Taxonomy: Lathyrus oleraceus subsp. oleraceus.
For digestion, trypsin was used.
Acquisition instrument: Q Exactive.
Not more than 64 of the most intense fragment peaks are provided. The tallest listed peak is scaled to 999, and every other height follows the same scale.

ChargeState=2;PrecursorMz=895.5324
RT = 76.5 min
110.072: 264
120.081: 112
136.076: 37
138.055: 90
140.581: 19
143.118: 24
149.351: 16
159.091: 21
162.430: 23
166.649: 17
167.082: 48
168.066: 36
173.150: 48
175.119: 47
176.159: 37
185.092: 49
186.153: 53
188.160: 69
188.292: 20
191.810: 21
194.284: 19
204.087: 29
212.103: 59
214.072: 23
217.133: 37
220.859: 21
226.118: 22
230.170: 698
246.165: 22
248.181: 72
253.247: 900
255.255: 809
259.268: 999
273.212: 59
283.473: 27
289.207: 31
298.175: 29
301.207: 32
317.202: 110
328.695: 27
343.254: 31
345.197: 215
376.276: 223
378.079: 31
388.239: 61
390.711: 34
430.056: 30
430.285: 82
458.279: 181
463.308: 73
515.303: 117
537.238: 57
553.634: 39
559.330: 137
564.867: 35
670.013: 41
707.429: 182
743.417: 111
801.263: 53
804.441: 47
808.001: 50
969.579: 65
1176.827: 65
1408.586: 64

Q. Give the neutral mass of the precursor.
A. Computed: 1789.050 Da. Method: (m/z − 1.00728) × 2.

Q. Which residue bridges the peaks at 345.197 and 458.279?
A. The spacing of 113.082 matches leucine or isoleucine (L/I), whose residue mass is 113.084.

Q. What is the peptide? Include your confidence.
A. [+229.1629]-DLTPSILNPFSK[+229.1629] (0.99)

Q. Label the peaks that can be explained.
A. 376.276 [y1 +K[+229.1629]] | 463.308 [y2 +S] | 707.429 [y4 +PF] | 345.197 [b1 +[+229.1629]-D] | 458.279 [b2 +L] | 559.330 [b3 +T] | 743.417 [b5 +PS] | 969.579 [b7 +IL] | 804.441 [y5-NH3] | 317.202 [a1] | 430.285 [a2] | 298.175 [int. PSI] | 120.081 [imm. F] | 230.170 [intact tag]